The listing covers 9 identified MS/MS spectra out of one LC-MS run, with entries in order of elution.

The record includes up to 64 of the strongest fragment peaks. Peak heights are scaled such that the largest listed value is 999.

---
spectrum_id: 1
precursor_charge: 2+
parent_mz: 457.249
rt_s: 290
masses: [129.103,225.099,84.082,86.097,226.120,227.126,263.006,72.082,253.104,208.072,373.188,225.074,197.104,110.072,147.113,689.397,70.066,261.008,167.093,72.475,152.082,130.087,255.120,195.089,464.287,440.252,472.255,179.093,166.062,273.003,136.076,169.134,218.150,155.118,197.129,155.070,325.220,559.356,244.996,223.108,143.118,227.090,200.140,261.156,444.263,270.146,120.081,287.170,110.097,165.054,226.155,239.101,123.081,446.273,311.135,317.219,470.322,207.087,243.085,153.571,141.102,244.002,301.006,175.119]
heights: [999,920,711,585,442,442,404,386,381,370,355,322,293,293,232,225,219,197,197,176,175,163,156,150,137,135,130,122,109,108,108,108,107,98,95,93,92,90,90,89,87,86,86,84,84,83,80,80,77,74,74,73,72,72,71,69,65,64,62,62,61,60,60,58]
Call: SHPQFVAK, probability 0.99
PTMs: none; Chemical formula: C42H64N12O11; Intensity explained: 45%; Protein's organism: Nitrospira moscoviensis
What each peak is:
70.07	imm. P
72.08	imm. V
84.08	imm. K-NH3
110.07	imm. H
120.08	imm. F
129.10	y1-H2O
130.09	y1-NH3
147.11	y1
197.10	a2
200.14	y2-H2O
207.09	b2-H2O
218.15	y2
225.10	b2
317.22	y3
373.19	PQF internal
464.29	y4
472.26	PQFV internal
689.40	y6

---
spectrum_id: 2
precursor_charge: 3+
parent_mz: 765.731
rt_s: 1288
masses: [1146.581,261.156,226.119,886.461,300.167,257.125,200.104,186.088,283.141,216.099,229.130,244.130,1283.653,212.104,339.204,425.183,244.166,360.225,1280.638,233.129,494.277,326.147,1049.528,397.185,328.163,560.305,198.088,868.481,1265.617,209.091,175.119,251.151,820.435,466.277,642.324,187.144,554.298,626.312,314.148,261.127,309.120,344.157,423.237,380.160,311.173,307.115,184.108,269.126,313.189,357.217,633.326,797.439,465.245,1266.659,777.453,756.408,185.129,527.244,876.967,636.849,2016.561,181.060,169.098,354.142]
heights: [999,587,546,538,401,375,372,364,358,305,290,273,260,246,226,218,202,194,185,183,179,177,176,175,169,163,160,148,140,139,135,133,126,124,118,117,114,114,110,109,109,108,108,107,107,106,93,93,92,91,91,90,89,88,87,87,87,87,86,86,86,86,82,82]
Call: AGAGANTIAATIHPYPTQAEVNK, probability 0.99
PTMs: none; Chemical formula: C100H159N29O33; Intensity explained: 55%; Protein's organism: Nitrospira moscoviensis
What each peak is:
185.13	IA internal
186.09	AN internal
198.09	NT-H2O internal
200.10	b3
216.10	NT internal
229.13	a4
244.13	y2-NH3
251.15	IH internal
257.13	b4
261.16	y2
300.17	a5
314.15	AGAN internal
328.16	b5
344.16	GANT internal
357.22	TIAA internal
360.23	y3
423.24	ATIH internal
425.18	b6-NH3
527.24	PTQAE internal
560.31	y5
626.31	PTQAEV internal
642.32	y11²⁺
820.44	y15²⁺
876.97	y16²⁺
886.46	y8
1049.53	y9
1146.58	y10

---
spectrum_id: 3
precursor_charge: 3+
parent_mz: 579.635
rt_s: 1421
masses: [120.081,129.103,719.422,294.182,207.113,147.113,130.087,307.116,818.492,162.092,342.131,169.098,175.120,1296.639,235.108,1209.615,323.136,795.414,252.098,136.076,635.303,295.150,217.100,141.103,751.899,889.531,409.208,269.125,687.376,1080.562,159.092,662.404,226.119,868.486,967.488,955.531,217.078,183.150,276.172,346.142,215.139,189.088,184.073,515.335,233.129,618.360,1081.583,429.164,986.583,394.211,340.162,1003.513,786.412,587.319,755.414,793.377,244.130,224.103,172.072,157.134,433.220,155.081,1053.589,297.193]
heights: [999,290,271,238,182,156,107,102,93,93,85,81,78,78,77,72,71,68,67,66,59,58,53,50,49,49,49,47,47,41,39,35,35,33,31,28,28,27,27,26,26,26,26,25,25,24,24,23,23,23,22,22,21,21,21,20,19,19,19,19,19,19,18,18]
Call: FSELTRPIASPEDFK, probability 0.99
PTMs: none; Chemical formula: C79H121N19O25; Intensity explained: 57%; Protein's organism: Nitrospira moscoviensis
What each peak is:
120.08	imm. F
129.10	y1-H2O
130.09	y1-NH3
147.11	y1
207.11	a2
215.14	LT internal
217.10	b2-H2O
235.11	b2
276.17	y2-H2O
294.18	y2
342.13	PED internal
346.14	b3-H2O
409.21	y3
429.16	SPED internal
635.30	y5
687.38	y12²⁺
751.90	y13²⁺
786.41	y14-H2O²⁺
793.38	y7
795.41	y14²⁺
1003.51	y9

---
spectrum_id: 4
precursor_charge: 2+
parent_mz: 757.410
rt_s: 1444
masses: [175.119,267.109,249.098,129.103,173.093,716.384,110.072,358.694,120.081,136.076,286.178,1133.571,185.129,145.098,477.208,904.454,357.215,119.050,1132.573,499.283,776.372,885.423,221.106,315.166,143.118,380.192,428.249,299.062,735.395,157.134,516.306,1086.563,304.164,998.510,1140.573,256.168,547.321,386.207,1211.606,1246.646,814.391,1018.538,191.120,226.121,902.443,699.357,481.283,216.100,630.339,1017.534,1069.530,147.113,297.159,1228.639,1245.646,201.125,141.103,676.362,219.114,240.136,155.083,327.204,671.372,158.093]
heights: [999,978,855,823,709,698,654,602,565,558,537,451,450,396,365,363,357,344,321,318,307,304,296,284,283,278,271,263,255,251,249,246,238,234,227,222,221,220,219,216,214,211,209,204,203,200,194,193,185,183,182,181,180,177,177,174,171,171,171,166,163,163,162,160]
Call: TAIAAALADAENRAR, probability 0.99
PTMs: none; Chemical formula: C62H108N22O22; Intensity explained: 37%; Protein's organism: Nitrospira moscoviensis
What each peak is:
145.10	a2
155.08	b2-H2O
158.09	y1-NH3
173.09	b2
175.12	y1
256.17	AIA internal
286.18	b3
327.20	AIAA internal
357.22	b4
428.25	b5
481.28	b6-H2O
499.28	b6
516.31	y4
671.37	y13²⁺
699.36	y6-NH3
716.38	y6
814.39	y7-NH3
885.42	y8-NH3
902.44	y8
998.51	b11
1069.53	y10-NH3
1086.56	y10
1140.57	y11-NH3
1211.61	y12-NH3
1228.64	y12
Likely also present: EHIDIFINPEER/2 at m/z 756.38, with b2 267.11, y2 304.16, b3 380.19, y7 904.45, y8 1017.53, y9 1132.57, y10 1245.65

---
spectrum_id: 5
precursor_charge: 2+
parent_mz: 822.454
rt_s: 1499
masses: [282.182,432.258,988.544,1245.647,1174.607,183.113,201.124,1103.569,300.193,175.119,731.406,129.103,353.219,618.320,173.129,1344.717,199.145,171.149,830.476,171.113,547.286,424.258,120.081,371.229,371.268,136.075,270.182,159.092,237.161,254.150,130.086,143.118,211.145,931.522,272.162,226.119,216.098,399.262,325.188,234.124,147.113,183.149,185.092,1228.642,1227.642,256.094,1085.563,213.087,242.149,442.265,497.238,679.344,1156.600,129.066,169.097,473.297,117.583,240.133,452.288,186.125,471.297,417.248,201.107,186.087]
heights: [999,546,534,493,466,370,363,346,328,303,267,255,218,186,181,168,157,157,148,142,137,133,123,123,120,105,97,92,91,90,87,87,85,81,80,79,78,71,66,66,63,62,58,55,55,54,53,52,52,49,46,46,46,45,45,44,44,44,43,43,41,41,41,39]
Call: VTVVAADGTVLADSAVR, probability 0.99
PTMs: none; Chemical formula: C70H122N20O25; Intensity explained: 74%; Protein's organism: Nitrospira moscoviensis
What each peak is:
143.12	VA-CO internal
171.11	VA internal
171.15	VV-CO internal
173.13	a2
175.12	y1
183.11	b2-H2O
199.15	VV internal
201.12	b2
242.15	VAA internal
270.18	VVA internal
282.18	b3-H2O
300.19	b3
371.23	TVVA internal
371.27	a4
399.26	b4
432.26	y4
452.29	b5-H2O
547.29	y5
618.32	y6
731.41	y7
830.48	y8
931.52	y9
988.54	y10
1085.56	y11-H2O
1103.57	y11
1156.60	y12-H2O
1174.61	y12
1227.64	y13-H2O
1228.64	y13-H2O iso1
1245.65	y13
1344.72	y14

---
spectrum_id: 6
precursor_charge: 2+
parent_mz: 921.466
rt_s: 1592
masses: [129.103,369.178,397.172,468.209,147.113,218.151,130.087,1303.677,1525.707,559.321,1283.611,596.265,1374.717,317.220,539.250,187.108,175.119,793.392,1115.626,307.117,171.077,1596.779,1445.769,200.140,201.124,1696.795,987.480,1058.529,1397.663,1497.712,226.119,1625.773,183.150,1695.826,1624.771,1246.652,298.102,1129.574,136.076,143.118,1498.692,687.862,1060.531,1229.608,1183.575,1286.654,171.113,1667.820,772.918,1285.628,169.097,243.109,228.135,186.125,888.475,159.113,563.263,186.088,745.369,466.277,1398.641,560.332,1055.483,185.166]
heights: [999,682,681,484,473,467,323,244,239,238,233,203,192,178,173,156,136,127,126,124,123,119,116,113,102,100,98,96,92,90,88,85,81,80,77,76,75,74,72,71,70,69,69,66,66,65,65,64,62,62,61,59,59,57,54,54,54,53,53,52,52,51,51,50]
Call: [Gln->pyro-Glu]-QADVAAGMATRLDGGQVAK, probability 0.99
PTMs: cyclisation to pyroglutamate on the N-terminus; Chemical formula: C76H128N24O27S; Intensity explained: 79%; Protein's organism: Nitrospira moscoviensis
What each peak is:
129.10	y1-H2O
130.09	y1-NH3
143.12	VA-CO internal
147.11	y1
171.11	VA internal
186.09	GQ internal
200.14	y2-H2O
201.12	y2-NH3
218.15	y2
228.14	QV internal
243.11	GGQ internal
298.10	b3
317.22	y3
369.18	a4
397.17	b4
468.21	b5
539.25	b6
559.32	y6
596.27	b7
687.86	y14²⁺
772.92	y16²⁺
1055.48	b11
1115.63	y11
1229.61	y12-NH3
1246.65	y12
1283.61	b13
1286.65	y13-NH3
1303.68	y13
1374.72	y14
1397.66	b15
1445.77	y15
1497.71	a16
1525.71	b16
1596.78	a17
1624.77	b17
1625.77	b17 iso1
1667.82	a18
1695.83	b18

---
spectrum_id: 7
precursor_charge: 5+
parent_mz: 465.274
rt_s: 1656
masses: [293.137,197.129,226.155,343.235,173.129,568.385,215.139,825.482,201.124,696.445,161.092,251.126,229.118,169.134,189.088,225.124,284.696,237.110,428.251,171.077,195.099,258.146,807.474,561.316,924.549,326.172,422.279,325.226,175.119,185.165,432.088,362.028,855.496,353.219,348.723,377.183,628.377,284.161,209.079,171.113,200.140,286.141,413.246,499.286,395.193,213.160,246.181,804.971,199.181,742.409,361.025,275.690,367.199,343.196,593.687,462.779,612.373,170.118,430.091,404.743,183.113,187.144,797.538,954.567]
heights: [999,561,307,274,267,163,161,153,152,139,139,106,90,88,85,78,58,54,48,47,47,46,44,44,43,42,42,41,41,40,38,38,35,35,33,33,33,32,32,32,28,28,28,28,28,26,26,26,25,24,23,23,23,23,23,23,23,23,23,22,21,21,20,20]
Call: ELTSLGLKEAKDLVEGAPKPVK, probability 0.90
PTMs: none; Chemical formula: C104H180N26O33; Intensity explained: 29%; Protein's organism: Nitrospira moscoviensis
What each peak is:
215.14	a2
225.12	b2-H2O
246.18	y2
258.15	SLG internal
284.70	y5²⁺
286.14	VEG internal
325.23	y3-H2O
326.17	b3-H2O
343.24	y3
348.72	y7²⁺
413.25	y8²⁺
422.28	PKPV internal
428.25	GLKE internal
462.78	y9²⁺
568.39	y5
593.69	y17³⁺
696.45	y7
804.97	y15²⁺
807.47	y8-H2O
825.48	y8
924.55	y9

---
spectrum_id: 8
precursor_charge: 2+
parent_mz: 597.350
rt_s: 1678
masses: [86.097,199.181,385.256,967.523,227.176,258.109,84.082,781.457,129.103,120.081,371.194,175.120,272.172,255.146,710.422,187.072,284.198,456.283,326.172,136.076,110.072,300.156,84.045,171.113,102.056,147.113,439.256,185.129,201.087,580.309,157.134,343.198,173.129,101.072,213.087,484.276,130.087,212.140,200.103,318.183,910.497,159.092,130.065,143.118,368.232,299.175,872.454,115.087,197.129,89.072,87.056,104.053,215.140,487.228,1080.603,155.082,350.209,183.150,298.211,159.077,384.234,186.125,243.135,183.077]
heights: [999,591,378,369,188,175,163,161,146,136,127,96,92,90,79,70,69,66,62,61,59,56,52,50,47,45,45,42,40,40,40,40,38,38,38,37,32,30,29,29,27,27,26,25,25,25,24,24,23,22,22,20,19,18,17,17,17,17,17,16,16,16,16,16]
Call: LLGEAIPDLPR, probability 0.99
PTMs: none; Chemical formula: C54H92N14O16; Intensity explained: 78%; Protein's organism: Nitrospira moscoviensis
What each peak is:
84.05	imm. E-H2O
86.10	imm. L/I
102.06	imm. E
143.12	LG-CO internal
157.13	AI-CO internal
159.08	GE-CO internal
171.11	LG internal
175.12	y1
183.08	EA-H2O internal
185.13	AI internal
187.07	GE internal
199.18	a2
201.09	EA internal
213.09	PD internal
227.18	b2
255.15	y2-NH3
258.11	GEA internal
272.17	y2
284.20	b3
299.18	y5²⁺
300.16	LGE internal
326.17	IPD internal
368.23	y3-NH3
371.19	LGEA internal
385.26	y3
439.26	IPDL internal
456.28	a5
484.28	b5
580.31	y5-NH3
710.42	y6
781.46	y7
910.50	y8
967.52	y9
1080.60	y10

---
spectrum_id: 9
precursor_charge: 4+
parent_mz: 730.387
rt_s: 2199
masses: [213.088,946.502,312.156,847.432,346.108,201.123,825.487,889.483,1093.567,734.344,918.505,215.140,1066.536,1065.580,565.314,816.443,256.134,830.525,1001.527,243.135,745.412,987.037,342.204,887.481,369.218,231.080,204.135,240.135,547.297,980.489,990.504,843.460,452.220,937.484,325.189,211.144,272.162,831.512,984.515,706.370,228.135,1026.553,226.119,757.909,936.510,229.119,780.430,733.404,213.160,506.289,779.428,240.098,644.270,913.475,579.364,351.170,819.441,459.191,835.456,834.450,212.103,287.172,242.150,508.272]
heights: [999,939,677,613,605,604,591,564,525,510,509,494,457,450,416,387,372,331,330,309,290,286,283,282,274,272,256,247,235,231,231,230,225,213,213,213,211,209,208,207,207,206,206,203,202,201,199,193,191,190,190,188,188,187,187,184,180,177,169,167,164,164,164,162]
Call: IYDRGELVFPDVIEVFHPQVITM[Oxidation]GK, probability 0.90
PTMs: oxidation on M23; Chemical formula: C135H208N32O38S; Intensity explained: 39%; Protein's organism: Nitrospira moscoviensis
What each peak is:
204.14	y2
287.17	y3-CH4SO
312.16	PDV internal
325.19	PQV internal
342.20	ELV internal
351.17	y3
452.22	y4
547.30	b9²⁺
734.34	b6
757.91	y13²⁺
819.44	a7
825.49	y8-CH4SO
847.43	b7
889.48	y8
913.48	y16²⁺
918.51	a8
946.50	b8
1026.55	y9
1065.58	a9
1093.57	b9

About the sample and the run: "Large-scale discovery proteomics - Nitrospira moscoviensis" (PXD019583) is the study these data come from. The biological material was derived from Nitrospira moscoviensis. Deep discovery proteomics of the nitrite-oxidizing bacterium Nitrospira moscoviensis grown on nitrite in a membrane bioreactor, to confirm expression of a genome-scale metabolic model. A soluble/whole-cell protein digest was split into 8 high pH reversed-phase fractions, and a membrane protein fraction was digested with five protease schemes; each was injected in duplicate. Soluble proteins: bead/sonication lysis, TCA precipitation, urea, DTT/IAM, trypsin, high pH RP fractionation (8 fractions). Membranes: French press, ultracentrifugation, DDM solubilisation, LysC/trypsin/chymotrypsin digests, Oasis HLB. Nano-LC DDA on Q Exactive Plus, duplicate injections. Conditions of this sample: strain: M-1; genome: NZ_CP011801.1; material: cells; medium: NOB mineral salts medium with nitrite; setting: membrane bioreactor, steady state; extract: membrane protein fraction (DDM solubilised). Digest: trypsin.